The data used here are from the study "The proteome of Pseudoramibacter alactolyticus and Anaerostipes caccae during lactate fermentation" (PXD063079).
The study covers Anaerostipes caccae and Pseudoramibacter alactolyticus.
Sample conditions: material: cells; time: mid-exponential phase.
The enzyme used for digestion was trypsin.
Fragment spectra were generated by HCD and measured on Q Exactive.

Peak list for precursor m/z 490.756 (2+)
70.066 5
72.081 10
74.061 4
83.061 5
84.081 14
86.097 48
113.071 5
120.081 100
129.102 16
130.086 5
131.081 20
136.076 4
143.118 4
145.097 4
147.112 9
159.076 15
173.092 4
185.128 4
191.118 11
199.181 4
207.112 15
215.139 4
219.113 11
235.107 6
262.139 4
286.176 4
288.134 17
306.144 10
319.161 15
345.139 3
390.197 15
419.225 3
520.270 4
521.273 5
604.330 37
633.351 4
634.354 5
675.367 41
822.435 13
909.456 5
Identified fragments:
* 147.112 = y1+ +K
* 262.139 = y2+ +D
* 319.161 = y3+ +G
* 390.197 = y4+ +A
* 604.330 = y6+ +LT
* 675.367 = y7+ +A
* 822.435 = y8+ +F
* 159.076 = b2+ +AS
* 306.144 = b3+ +F
* 129.102 = y1-H2O+
* 130.086 = y1-NH3+
* 288.134 = b3-H2O+
* 131.081 = a2+
* 145.097 = internal TA-CO
* 173.092 = internal TA
* 185.128 = internal AL
* 191.118 = internal FA-CO
* 207.112 = internal SF-CO
* 215.139 = internal LT
* 219.113 = internal FA
* 235.107 = internal SF
* 286.176 = internal ALT
* 345.139 = internal TAGD
* 74.061 = imm. T
* 84.081 = imm. K-NH3
* 86.097 = imm. L/I
* 120.081 = imm. F
Call: ASFALTAGDK
Assignment confidence: very strong
Close rivals: -
Modified residues: none; Formula: C43H69N11O15; Calculated mass: 979.4975 Da; Bonds covered: 7 of 9; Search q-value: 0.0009; Source protein: Putative superoxide reductase (HMP0721_1220, E6MGT7); Location: 98-107; Taxon: Pseudoramibacter alactolyticus; Measured neutral mass: 979.497 Da